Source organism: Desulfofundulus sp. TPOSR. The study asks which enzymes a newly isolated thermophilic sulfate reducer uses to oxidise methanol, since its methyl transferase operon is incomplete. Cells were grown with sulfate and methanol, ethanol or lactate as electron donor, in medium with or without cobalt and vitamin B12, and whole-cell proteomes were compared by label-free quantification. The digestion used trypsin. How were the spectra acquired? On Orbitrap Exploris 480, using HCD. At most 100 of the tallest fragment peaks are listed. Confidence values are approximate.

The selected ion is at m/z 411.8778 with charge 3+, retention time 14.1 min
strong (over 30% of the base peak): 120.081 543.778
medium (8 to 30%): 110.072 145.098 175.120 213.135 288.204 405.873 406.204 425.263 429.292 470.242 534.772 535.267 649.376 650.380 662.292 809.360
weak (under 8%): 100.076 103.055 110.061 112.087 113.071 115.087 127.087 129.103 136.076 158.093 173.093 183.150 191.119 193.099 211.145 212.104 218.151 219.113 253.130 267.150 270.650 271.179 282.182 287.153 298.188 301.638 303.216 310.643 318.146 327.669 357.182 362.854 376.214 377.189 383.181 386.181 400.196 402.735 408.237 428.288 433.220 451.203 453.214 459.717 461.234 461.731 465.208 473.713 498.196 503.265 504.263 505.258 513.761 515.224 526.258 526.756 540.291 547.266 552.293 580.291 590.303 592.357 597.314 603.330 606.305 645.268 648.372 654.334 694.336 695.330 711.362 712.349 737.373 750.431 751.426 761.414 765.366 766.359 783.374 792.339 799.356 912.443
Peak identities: 175.120 is y1 | 288.204 is y2 | 425.263 is y3 | 213.135 is y3++ | 540.291 is y4 | 270.650 is y4++ | 654.334 is y5 | 327.669 is y5++ | 783.374 is y6 | 470.242 is y7++ | 543.778 is y8++ | 362.854 is y8+++ | 580.291 is b4 | 694.336 is b5 | 809.360 is b6 | 473.713 is b7++ | 158.093 is y1-NH3 | 271.179 is y2-NH3 | 408.237 is y3-NH3 | 765.366 is y6-H2O | 461.234 is y7-H2O++ | 461.731 is y7-NH3++ | 534.772 is y8-H2O++ | 535.267 is y8-NH3++ | 792.339 is b6-NH3 | 267.150 is a2 | 552.293 is a4 | 405.873 is parent-H2O+++ | 406.204 is parent-NH3+++ | 400.196 is int. REN | 433.220 is int. FRE | 515.224 is int. REND | 547.266 is int. FREN | 110.072 is imm(H) | 112.087 is imm(R-NH3) | 120.081 is imm(F)
Top hit: FFRENDHIR - confident
Molecular formula: C55H80N18O15; Calculated monoisotopic mass: 1232.6051 Da; Error: +5.3 ppm; Explained intensity: 66%; Bonds covered: 8 of 8; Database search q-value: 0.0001; Source protein: LexA repressor (lexA, A0A1M6BKH9); Residues: 165-173; Stretches of unproven order: none